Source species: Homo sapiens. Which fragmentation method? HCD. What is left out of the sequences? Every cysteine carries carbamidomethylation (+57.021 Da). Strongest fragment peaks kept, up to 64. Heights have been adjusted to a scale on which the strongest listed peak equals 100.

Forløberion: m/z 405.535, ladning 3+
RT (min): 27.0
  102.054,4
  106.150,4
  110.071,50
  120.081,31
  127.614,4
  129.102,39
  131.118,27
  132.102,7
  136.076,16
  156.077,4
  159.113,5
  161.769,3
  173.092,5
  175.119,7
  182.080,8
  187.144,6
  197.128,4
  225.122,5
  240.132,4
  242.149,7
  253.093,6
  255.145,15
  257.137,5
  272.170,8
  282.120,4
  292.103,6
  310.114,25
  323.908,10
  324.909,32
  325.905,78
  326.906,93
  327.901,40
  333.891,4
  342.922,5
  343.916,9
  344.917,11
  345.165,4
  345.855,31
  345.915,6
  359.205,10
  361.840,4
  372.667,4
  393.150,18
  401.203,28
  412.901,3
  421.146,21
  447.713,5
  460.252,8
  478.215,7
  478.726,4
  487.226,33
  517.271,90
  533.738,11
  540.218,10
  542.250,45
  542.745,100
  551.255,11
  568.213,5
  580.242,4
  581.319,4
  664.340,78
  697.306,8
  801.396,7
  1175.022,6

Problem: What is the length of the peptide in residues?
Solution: Peptide length = 11 residues.

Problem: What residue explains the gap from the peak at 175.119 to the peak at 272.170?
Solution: The residue mass of proline (P) is 97.053, which matches the gap of 97.051.

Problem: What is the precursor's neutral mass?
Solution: Take the m/z, subtract 1.00728, multiply what remains by 3, and you get 1213.583 Da.

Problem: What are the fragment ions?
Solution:
- 110.07: immonium H
- 120.08: immonium F
- 175.12: y1+
- 225.12: b2-NH3+
- 242.15: b2+
- 253.09: int DH
- 255.15: y2-NH3+
- 272.17: y2+
- 310.11: int GDH
- 359.21: y3+
- 401.20: y7++
- 460.25: y4+
- 487.23: y9++
- 517.27: y5+
- 542.25: y10-H2O++
- 542.75: y10-NH3++
- 551.26: b5+
- 664.34: y6+
- 801.40: y7+

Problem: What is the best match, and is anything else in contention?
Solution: LQGDHFGTSPR, very strong, 99%

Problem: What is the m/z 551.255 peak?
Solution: The peak at m/z 551.255 comes from b5+, that is, the first 5 residues (LQGDH), charge 1+.

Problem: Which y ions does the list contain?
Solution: y1, y2, y3, y4, y5, y6, y7 and y9.

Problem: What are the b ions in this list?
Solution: b2 and b5.

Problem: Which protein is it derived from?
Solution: Thyroglobulin (TG, P01266), residues 1425 to 1435.